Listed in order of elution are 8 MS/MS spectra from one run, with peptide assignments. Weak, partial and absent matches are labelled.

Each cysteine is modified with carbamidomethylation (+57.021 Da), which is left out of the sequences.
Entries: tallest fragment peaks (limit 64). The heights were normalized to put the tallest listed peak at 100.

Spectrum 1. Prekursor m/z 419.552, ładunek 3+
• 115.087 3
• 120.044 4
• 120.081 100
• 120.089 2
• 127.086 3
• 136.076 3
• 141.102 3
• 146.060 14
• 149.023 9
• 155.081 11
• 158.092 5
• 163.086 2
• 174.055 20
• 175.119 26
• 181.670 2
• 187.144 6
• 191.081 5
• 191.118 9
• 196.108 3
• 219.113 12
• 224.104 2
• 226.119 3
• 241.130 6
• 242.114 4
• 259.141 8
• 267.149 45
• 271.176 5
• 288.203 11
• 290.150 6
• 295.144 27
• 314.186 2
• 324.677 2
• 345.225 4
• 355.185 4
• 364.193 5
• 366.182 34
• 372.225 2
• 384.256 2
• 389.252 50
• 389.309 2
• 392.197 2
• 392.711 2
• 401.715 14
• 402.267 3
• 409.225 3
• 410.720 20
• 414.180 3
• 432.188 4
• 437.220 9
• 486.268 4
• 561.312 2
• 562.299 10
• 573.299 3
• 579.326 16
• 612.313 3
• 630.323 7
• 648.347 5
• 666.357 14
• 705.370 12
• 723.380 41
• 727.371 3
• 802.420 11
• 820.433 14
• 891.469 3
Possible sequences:
1) FFAAPGSW(kyn)TLR | 0.90
Annotated peaks:
• 115.087 3 <n/a>
• 120.044 4 <n/a>
• 120.081 100 <imm(F)>
• 120.089 2 <n/a>
• 127.086 3 <PG-CO internal>
• 136.076 3 <n/a>
• 141.102 3 <n/a>
• 146.060 14 <n/a>
• 149.023 9 <n/a>
• 155.081 11 <PG internal>
• 158.092 5 <y1-NH3+>
• 163.086 2 <n/a>
• 174.055 20 <n/a>
• 175.119 26 <y1+>
• 181.670 2 <n/a>
• 187.144 6 <n/a>
• 191.081 5 <n/a>
• 191.118 9 <FA-CO internal>
• 196.108 3 <n/a>
• 219.113 12 <FA internal>
• 224.104 2 <PGS-H2O internal>
• 226.119 3 <APG internal>
• 241.130 6 <n/a>
• 242.114 4 <PGS internal>
• 259.141 8 <n/a>
• 267.149 45 <a2+>
• 271.176 5 <y2-NH3+>
• 288.203 11 <y2+>
• 290.150 6 <FAA internal>
• 295.144 27 <b2+>
• 314.186 2 <n/a>
• 324.677 2 <y5-H2O++>
• 345.225 4 <n/a>
• 355.185 4 <n/a>
• 364.193 5 <n/a>
• 366.182 34 <b3+>
• 372.225 2 <y3-NH3+>
• 384.256 2 <n/a>
• 389.252 50 <y3+>
• 389.309 2 <n/a>
• 392.197 2 <n/a>
• 392.711 2 <n/a>
• 401.715 14 <y7-H2O++>
• 402.267 3 <n/a>
• 409.225 3 <a4+>
• 410.720 20 <y7++>
• 414.180 3 <n/a>
• 432.188 4 <PGSW(kyn) internal>
• 437.220 9 <b4+>
• 486.268 4 <n/a>
• 561.312 2 <y4-H2O+>
• 562.299 10 <y4-NH3+>
• 573.299 3 <n/a>
• 579.326 16 <y4+>
• 612.313 3 <n/a>
• 630.323 7 <n/a>
• 648.347 5 <y5-H2O+>
• 666.357 14 <y5+>
• 705.370 12 <y6-H2O+>
• 723.380 41 <y6+>
• 727.371 3 <n/a>
• 802.420 11 <y7-H2O+>
• 820.433 14 <y7+>
• 891.469 3 <y8+>

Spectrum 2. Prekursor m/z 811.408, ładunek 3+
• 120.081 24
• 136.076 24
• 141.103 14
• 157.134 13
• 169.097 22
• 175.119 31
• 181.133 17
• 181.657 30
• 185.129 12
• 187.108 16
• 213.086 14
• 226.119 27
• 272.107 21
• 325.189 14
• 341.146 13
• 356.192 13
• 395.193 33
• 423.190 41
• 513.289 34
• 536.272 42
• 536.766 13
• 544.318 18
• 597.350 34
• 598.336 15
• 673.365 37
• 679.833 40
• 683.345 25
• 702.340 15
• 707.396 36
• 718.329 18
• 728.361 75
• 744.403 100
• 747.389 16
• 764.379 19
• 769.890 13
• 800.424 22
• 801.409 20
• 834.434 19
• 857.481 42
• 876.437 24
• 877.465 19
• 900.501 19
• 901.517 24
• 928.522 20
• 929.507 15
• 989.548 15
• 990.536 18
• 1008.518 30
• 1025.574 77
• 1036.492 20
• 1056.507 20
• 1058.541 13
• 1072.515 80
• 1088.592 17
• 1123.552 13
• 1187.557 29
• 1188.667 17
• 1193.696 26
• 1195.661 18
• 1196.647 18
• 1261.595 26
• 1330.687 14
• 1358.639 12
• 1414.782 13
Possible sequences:
1) EPDVLFVESSSTDPAIAEQIQR selected as M+1 | 0.90
Annotated peaks:
• 120.081 24 <imm(F)>
• 136.076 24 <n/a>
• 141.103 14 <n/a>
• 157.134 13 <n/a>
• 169.097 22 <n/a>
• 175.119 31 <y1+>
• 181.133 17 <n/a>
• 181.657 30 <n/a>
• 185.129 12 <n/a>
• 187.108 16 <n/a>
• 213.086 14 <n/a>
• 226.119 27 <n/a>
• 272.107 21 <n/a>
• 325.189 14 <n/a>
• 341.146 13 <n/a>
• 356.192 13 <n/a>
• 395.193 33 <n/a>
• 423.190 41 <b4-H2O+>
• 513.289 34 <y9++>
• 536.272 42 <b5-H2O+>
• 536.766 13 <n/a>
• 544.318 18 <y4+>
• 597.350 34 <n/a>
• 598.336 15 <n/a>
• 673.365 37 <y5+>
• 679.833 40 <n/a>
• 683.345 25 <b6-H2O+>
• 702.340 15 <n/a>
• 707.396 36 <n/a>
• 718.329 18 <n/a>
• 728.361 75 <n/a>
• 744.403 100 <y6+>
• 747.389 16 <n/a>
• 764.379 19 <n/a>
• 769.890 13 <n/a>
• 800.424 22 <b7+>
• 801.409 20 <n/a>
• 834.434 19 <n/a>
• 857.481 42 <y7+>
• 876.437 24 <n/a>
• 877.465 19 <n/a>
• 900.501 19 <n/a>
• 901.517 24 <n/a>
• 928.522 20 <y8+>
• 929.507 15 <n/a>
• 989.548 15 <n/a>
• 990.536 18 <n/a>
• 1008.518 30 <n/a>
• 1025.574 77 <y9+>
• 1036.492 20 <n/a>
• 1056.507 20 <n/a>
• 1058.541 13 <n/a>
• 1072.515 80 <n/a>
• 1088.592 17 <n/a>
• 1123.552 13 <n/a>
• 1187.557 29 <n/a>
• 1188.667 17 <n/a>
• 1193.696 26 <n/a>
• 1195.661 18 <n/a>
• 1196.647 18 <n/a>
• 1261.595 26 <n/a>
• 1330.687 14 <n/a>
• 1358.639 12 <n/a>
• 1414.782 13 <n/a>

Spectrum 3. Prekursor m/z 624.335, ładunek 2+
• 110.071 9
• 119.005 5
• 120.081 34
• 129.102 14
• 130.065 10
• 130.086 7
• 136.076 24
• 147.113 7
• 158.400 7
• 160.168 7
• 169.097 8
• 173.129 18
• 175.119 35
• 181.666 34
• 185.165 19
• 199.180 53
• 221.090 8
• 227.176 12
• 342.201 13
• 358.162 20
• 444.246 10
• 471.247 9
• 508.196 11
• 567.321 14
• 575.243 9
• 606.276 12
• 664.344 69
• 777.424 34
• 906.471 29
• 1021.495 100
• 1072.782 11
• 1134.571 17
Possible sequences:
1) LLDELGLW(kyn)ER | 0.85
2) something else | 0.15
Annotated peaks:
• 110.071 9 <n/a>
• 119.005 5 <n/a>
• 120.081 34 <n/a>
• 129.102 14 <n/a>
• 130.065 10 <n/a>
• 130.086 7 <n/a>
• 136.076 24 <n/a>
• 147.113 7 <n/a>
• 158.400 7 <n/a>
• 160.168 7 <n/a>
• 169.097 8 <n/a>
• 173.129 18 <n/a>
• 175.119 35 <y1+>
• 181.666 34 <n/a>
• 185.165 19 <n/a>
• 199.180 53 <a2+>
• 221.090 8 <n/a>
• 227.176 12 <b2+>
• 342.201 13 <b3+>
• 358.162 20 <LDE internal>
• 444.246 10 <n/a>
• 471.247 9 <b4+>
• 508.196 11 <n/a>
• 567.321 14 <n/a>
• 575.243 9 <n/a>
• 606.276 12 <n/a>
• 664.344 69 <y5+>
• 777.424 34 <y6+>
• 906.471 29 <y7+>
• 1021.495 100 <y8+>
• 1072.782 11 <n/a>
• 1134.571 17 <y9+>

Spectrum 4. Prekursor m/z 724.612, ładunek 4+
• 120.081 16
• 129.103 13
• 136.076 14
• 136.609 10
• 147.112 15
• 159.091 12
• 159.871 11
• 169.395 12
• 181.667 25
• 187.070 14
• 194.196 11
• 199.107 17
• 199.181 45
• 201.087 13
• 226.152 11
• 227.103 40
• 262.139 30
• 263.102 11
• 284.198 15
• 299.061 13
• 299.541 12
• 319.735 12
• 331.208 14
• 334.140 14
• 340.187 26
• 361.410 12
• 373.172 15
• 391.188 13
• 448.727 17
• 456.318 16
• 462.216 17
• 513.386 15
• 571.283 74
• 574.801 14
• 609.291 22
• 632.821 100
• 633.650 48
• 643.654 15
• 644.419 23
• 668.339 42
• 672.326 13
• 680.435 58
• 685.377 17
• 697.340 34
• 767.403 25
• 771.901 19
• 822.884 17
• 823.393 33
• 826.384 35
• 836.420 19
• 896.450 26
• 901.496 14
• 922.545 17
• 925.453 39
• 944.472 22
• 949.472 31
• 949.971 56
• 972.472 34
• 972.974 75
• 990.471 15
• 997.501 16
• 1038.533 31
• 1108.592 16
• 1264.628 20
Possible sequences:
1) ERGLDPVETPEEYEAAWHSELPIVK selected as M+1 | 0.90
Annotated peaks:
• 120.081 16 <n/a>
• 129.103 13 <y1-H2O+>
• 136.076 14 <imm(Y)>
• 136.609 10 <n/a>
• 147.112 15 <y1+>
• 159.091 12 <imm(W)>
• 159.871 11 <n/a>
• 169.395 12 <n/a>
• 181.667 25 <n/a>
• 187.070 14 <n/a>
• 194.196 11 <n/a>
• 199.107 17 <n/a>
• 199.181 45 <n/a>
• 201.087 13 <n/a>
• 226.152 11 <n/a>
• 227.103 40 <n/a>
• 262.139 30 <n/a>
• 263.102 11 <n/a>
• 284.198 15 <n/a>
• 299.061 13 <n/a>
• 299.541 12 <n/a>
• 319.735 12 <n/a>
• 331.208 14 <n/a>
• 334.140 14 <n/a>
• 340.187 26 <ELP internal>
• 361.410 12 <n/a>
• 373.172 15 <n/a>
• 391.188 13 <n/a>
• 448.727 17 <b8++>
• 456.318 16 <y4+>
• 462.216 17 <n/a>
• 513.386 15 <n/a>
• 571.283 74 <b5+>
• 574.801 14 <n/a>
• 609.291 22 <n/a>
• 632.821 100 <n/a>
• 633.650 48 <n/a>
• 643.654 15 <n/a>
• 644.419 23 <n/a>
• 668.339 42 <b6+>
• 672.326 13 <n/a>
• 680.435 58 <y6-H2O+>
• 685.377 17 <n/a>
• 697.340 34 <n/a>
• 767.403 25 <b7+>
• 771.901 19 <y13++>
• 822.884 17 <b14++>
• 823.393 33 <b14++ isotope>
• 826.384 35 <n/a>
• 836.420 19 <y14++>
• 896.450 26 <b8+>
• 901.496 14 <n/a>
• 922.545 17 <y8+>
• 925.453 39 <n/a>
• 944.472 22 <n/a>
• 949.472 31 <y16++>
• 949.971 56 <y16++ isotope>
• 972.472 34 <n/a>
• 972.974 75 <n/a>
• 990.471 15 <n/a>
• 997.501 16 <b9+>
• 1038.533 31 <n/a>
• 1108.592 16 <n/a>
• 1264.628 20 <n/a>

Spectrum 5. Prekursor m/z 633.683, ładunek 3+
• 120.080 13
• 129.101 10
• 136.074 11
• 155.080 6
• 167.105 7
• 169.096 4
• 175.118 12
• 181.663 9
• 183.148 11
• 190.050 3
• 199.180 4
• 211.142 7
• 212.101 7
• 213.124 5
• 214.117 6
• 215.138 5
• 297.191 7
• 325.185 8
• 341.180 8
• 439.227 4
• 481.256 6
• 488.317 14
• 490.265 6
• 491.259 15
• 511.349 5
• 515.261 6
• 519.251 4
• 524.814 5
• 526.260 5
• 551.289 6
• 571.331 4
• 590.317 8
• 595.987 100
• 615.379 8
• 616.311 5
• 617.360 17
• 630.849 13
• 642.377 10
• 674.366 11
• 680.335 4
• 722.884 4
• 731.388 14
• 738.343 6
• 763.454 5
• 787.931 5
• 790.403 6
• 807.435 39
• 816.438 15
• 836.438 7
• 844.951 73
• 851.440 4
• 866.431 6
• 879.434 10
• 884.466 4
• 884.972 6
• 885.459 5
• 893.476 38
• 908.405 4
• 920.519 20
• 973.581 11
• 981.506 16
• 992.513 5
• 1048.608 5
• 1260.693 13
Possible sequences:
1) LPGGINSPDKLW(kyn)ESLLR | 0.90
Annotated peaks:
• 120.080 13 <n/a>
• 129.101 10 <n/a>
• 136.074 11 <n/a>
• 155.080 6 <PG internal>
• 167.105 7 <n/a>
• 169.096 4 <n/a>
• 175.118 12 <y1+>
• 181.663 9 <n/a>
• 183.148 11 <a2+>
• 190.050 3 <n/a>
• 199.180 4 <n/a>
• 211.142 7 <b2+>
• 212.101 7 <PGG internal>
• 213.124 5 <n/a>
• 214.117 6 <n/a>
• 215.138 5 <n/a>
• 297.191 7 <a4+>
• 325.185 8 <b4+>
• 341.180 8 <PDK internal>
• 439.227 4 <PGGIN internal>
• 481.256 6 <b10-H2O++>
• 488.317 14 <y4+>
• 490.265 6 <b10++>
• 491.259 15 <n/a>
• 511.349 5 <n/a>
• 515.261 6 <n/a>
• 519.251 4 <n/a>
• 524.814 5 <y8++>
• 526.260 5 <PGGINS internal>
• 551.289 6 <n/a>
• 571.331 4 <n/a>
• 590.317 8 <n/a>
• 595.987 100 <y16+++>
• 615.379 8 <n/a>
• 616.311 5 <n/a>
• 617.360 17 <y5+>
• 630.849 13 <y10++>
• 642.377 10 <n/a>
• 674.366 11 <y11++>
• 680.335 4 <n/a>
• 722.884 4 <y12-NH3++>
• 731.388 14 <y12++>
• 738.343 6 <n/a>
• 763.454 5 <n/a>
• 787.931 5 <y13++>
• 790.403 6 <y6-NH3+>
• 807.435 39 <y6+>
• 816.438 15 <y14++>
• 836.438 7 <y15-NH3++>
• 844.951 73 <y15++>
• 851.440 4 <n/a>
• 866.431 6 <n/a>
• 879.434 10 <n/a>
• 884.466 4 <y16-H2O++>
• 884.972 6 <y16-NH3++>
• 885.459 5 <n/a>
• 893.476 38 <y16++>
• 908.405 4 <n/a>
• 920.519 20 <y7+>
• 973.581 11 <n/a>
• 981.506 16 <n/a>
• 992.513 5 <n/a>
• 1048.608 5 <y8+>
• 1260.693 13 <y10+>

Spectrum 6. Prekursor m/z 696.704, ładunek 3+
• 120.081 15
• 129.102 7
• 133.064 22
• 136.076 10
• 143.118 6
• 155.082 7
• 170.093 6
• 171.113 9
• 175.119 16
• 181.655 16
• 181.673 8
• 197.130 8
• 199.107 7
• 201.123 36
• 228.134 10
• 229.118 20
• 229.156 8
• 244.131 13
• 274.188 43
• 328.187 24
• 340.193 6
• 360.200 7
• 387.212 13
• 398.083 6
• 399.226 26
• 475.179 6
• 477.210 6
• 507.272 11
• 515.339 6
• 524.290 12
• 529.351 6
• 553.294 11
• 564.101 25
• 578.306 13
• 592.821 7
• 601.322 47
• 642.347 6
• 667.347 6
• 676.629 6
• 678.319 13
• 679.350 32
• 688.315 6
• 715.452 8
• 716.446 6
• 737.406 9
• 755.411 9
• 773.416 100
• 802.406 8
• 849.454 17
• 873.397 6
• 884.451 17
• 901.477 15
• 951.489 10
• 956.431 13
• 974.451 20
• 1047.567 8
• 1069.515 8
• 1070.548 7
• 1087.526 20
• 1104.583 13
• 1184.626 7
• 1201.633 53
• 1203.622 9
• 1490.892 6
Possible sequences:
1) DIVAITAAMPGPTGLTAFGQR selected as M+1 | 0.99
Annotated peaks:
• 120.081 15 <imm(F)>
• 129.102 7 <n/a>
• 133.064 22 <n/a>
• 136.076 10 <n/a>
• 143.118 6 <n/a>
• 155.082 7 <n/a>
• 170.093 6 <n/a>
• 171.113 9 <n/a>
• 175.119 16 <y1+>
• 181.655 16 <n/a>
• 181.673 8 <n/a>
• 197.130 8 <n/a>
• 199.107 7 <n/a>
• 201.123 36 <a2+>
• 228.134 10 <n/a>
• 229.118 20 <b2+>
• 229.156 8 <n/a>
• 244.131 13 <TAA internal>
• 274.188 43 <n/a>
• 328.187 24 <b3+>
• 340.193 6 <n/a>
• 360.200 7 <y3+>
• 387.212 13 <n/a>
• 398.083 6 <n/a>
• 399.226 26 <b4+>
• 475.179 6 <n/a>
• 477.210 6 <n/a>
• 507.272 11 <y4+>
• 515.339 6 <n/a>
• 524.290 12 <y10++>
• 529.351 6 <n/a>
• 553.294 11 <n/a>
• 564.101 25 <n/a>
• 578.306 13 <y5+>
• 592.821 7 <n/a>
• 601.322 47 <y12++>
• 642.347 6 <n/a>
• 667.347 6 <n/a>
• 676.629 6 <n/a>
• 678.319 13 <n/a>
• 679.350 32 <y6+>
• 688.315 6 <n/a>
• 715.452 8 <n/a>
• 716.446 6 <n/a>
• 737.406 9 <n/a>
• 755.411 9 <n/a>
• 773.416 100 <n/a>
• 802.406 8 <n/a>
• 849.454 17 <y8+>
• 873.397 6 <n/a>
• 884.451 17 <n/a>
• 901.477 15 <n/a>
• 951.489 10 <n/a>
• 956.431 13 <n/a>
• 974.451 20 <n/a>
• 1047.567 8 <y10+>
• 1069.515 8 <n/a>
• 1070.548 7 <n/a>
• 1087.526 20 <n/a>
• 1104.583 13 <y11+>
• 1184.626 7 <y12-NH3+>
• 1201.633 53 <y12+>
• 1203.622 9 <n/a>
• 1490.892 6 <n/a>

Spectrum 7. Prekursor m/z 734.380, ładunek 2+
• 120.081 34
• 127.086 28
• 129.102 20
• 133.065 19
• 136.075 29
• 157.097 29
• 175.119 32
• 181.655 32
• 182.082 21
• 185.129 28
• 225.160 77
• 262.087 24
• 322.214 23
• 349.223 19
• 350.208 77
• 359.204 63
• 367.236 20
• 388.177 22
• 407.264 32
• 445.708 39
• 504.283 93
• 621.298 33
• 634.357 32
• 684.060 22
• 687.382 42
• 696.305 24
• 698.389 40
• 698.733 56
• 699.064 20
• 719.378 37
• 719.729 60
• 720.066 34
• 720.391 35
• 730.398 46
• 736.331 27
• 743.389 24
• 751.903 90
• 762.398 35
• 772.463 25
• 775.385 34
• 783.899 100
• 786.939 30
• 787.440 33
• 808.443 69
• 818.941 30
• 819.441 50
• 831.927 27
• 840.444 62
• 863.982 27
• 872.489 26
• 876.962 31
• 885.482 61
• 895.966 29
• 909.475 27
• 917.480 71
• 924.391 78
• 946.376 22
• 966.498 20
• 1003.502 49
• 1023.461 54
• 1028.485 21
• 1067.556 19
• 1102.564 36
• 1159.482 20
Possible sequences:
1) M(ox)NYLASPPLVIAY | 0.55
2) something else | 0.45
Annotated peaks:
• 120.081 34 <n/a>
• 127.086 28 <n/a>
• 129.102 20 <n/a>
• 133.065 19 <n/a>
• 136.075 29 <imm(Y)>
• 157.097 29 <n/a>
• 175.119 32 <n/a>
• 181.655 32 <n/a>
• 182.082 21 <y1+>
• 185.129 28 <n/a>
• 225.160 77 <n/a>
• 262.087 24 <b2+>
• 322.214 23 <n/a>
• 349.223 19 <n/a>
• 350.208 77 <n/a>
• 359.204 63 <n/a>
• 367.236 20 <n/a>
• 388.177 22 <n/a>
• 407.264 32 <n/a>
• 445.708 39 <n/a>
• 504.283 93 <n/a>
• 621.298 33 <n/a>
• 634.357 32 <n/a>
• 684.060 22 <n/a>
• 687.382 42 <n/a>
• 696.305 24 <b6+>
• 698.389 40 <n/a>
• 698.733 56 <n/a>
• 699.064 20 <n/a>
• 719.378 37 <n/a>
• 719.729 60 <n/a>
• 720.066 34 <n/a>
• 720.391 35 <n/a>
• 730.398 46 <n/a>
• 736.331 27 <n/a>
• 743.389 24 <n/a>
• 751.903 90 <n/a>
• 762.398 35 <n/a>
• 772.463 25 <y7+>
• 775.385 34 <n/a>
• 783.899 100 <n/a>
• 786.939 30 <n/a>
• 787.440 33 <n/a>
• 808.443 69 <n/a>
• 818.941 30 <n/a>
• 819.441 50 <n/a>
• 831.927 27 <n/a>
• 840.444 62 <n/a>
• 863.982 27 <n/a>
• 872.489 26 <n/a>
• 876.962 31 <n/a>
• 885.482 61 <n/a>
• 895.966 29 <n/a>
• 909.475 27 <n/a>
• 917.480 71 <n/a>
• 924.391 78 <n/a>
• 946.376 22 <n/a>
• 966.498 20 <n/a>
• 1003.502 49 <b9+>
• 1023.461 54 <n/a>
• 1028.485 21 <n/a>
• 1067.556 19 <n/a>
• 1102.564 36 <b10+>
• 1159.482 20 <n/a>

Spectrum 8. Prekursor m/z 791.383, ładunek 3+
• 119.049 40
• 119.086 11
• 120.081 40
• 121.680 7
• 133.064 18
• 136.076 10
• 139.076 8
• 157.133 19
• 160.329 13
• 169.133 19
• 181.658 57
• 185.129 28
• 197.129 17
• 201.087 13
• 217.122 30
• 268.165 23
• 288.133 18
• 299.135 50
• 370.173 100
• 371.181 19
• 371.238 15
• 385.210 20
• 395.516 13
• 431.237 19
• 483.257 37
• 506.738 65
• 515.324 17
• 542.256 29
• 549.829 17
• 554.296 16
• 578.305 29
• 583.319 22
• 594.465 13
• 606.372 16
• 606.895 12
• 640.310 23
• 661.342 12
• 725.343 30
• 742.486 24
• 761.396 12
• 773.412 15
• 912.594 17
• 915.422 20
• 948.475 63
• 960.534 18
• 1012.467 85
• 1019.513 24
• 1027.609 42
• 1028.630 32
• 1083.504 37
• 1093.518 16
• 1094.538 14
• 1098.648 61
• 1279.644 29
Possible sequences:
1) ALAEIDEFGFPVAPW(kyn)M(ox)FGAAGR | 0.40
2) something else | 0.60
Annotated peaks:
• 119.049 40 <n/a>
• 119.086 11 <n/a>
• 120.081 40 <imm(F)>
• 121.680 7 <n/a>
• 133.064 18 <n/a>
• 136.076 10 <n/a>
• 139.076 8 <n/a>
• 157.133 19 <a2+>
• 160.329 13 <n/a>
• 169.133 19 <n/a>
• 181.658 57 <n/a>
• 185.129 28 <b2+>
• 197.129 17 <n/a>
• 201.087 13 <n/a>
• 217.122 30 <n/a>
• 268.165 23 <PVA internal>
• 288.133 18 <n/a>
• 299.135 50 <n/a>
• 370.173 100 <n/a>
• 371.181 19 <n/a>
• 371.238 15 <n/a>
• 385.210 20 <b4+>
• 395.516 13 <n/a>
• 431.237 19 <y5+>
• 483.257 37 <n/a>
• 506.738 65 <y9++>
• 515.324 17 <n/a>
• 542.256 29 <y10++>
• 549.829 17 <n/a>
• 554.296 16 <n/a>
• 578.305 29 <y6+>
• 583.319 22 <n/a>
• 594.465 13 <n/a>
• 606.372 16 <n/a>
• 606.895 12 <n/a>
• 640.310 23 <y12++>
• 661.342 12 <y7-CH4SO+>
• 725.343 30 <y7+>
• 742.486 24 <n/a>
• 761.396 12 <n/a>
• 773.412 15 <n/a>
• 912.594 17 <n/a>
• 915.422 20 <y8+>
• 948.475 63 <y9-CH4SO+>
• 960.534 18 <n/a>
• 1012.467 85 <y9+>
• 1019.513 24 <y10-CH4SO+>
• 1027.609 42 <n/a>
• 1028.630 32 <n/a>
• 1083.504 37 <y10+>
• 1093.518 16 <b10+>
• 1094.538 14 <n/a>
• 1098.648 61 <n/a>
• 1279.644 29 <y12+>

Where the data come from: This sample is of Mycobacterium tuberculosis H37Rv origin. The digest was prepared with trypsin. The measurements were made on Orbitrap Eclipse.